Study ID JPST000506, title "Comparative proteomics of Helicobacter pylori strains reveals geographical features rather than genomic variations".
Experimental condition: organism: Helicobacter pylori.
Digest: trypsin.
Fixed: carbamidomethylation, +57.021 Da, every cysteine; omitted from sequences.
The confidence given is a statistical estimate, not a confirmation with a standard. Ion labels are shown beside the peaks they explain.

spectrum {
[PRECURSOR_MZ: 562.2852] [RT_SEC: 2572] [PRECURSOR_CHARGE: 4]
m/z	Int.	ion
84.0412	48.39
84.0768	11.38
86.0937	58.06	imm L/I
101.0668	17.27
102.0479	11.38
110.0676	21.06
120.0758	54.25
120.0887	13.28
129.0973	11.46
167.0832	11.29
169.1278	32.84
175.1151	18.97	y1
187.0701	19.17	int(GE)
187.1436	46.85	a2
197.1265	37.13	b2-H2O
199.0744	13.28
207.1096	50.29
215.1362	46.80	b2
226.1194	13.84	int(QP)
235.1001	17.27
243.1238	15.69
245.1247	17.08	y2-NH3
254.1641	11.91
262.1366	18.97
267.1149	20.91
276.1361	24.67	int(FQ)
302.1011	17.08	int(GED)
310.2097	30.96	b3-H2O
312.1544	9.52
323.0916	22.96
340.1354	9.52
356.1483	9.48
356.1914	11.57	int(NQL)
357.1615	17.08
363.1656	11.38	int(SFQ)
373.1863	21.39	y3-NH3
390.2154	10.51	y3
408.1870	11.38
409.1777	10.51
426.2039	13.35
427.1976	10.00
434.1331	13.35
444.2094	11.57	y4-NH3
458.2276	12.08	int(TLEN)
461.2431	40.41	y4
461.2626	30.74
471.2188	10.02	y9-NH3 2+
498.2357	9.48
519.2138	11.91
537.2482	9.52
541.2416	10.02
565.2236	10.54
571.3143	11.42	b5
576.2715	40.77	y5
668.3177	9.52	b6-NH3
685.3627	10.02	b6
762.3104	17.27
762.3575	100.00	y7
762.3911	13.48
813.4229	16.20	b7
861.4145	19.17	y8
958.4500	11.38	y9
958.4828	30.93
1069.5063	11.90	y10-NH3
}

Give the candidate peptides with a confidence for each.
ITLENNQLSFQPVGEDAQSR 0.99

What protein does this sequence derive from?
Large ribosomal subunit protein uL6 (rplF, P56034, Helicobacter pylori), residues 43 to 62.

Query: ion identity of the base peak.
m/z 762.3575 = y7; the last 7 residues (GEDAQSR), charge 1+.

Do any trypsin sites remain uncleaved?
No.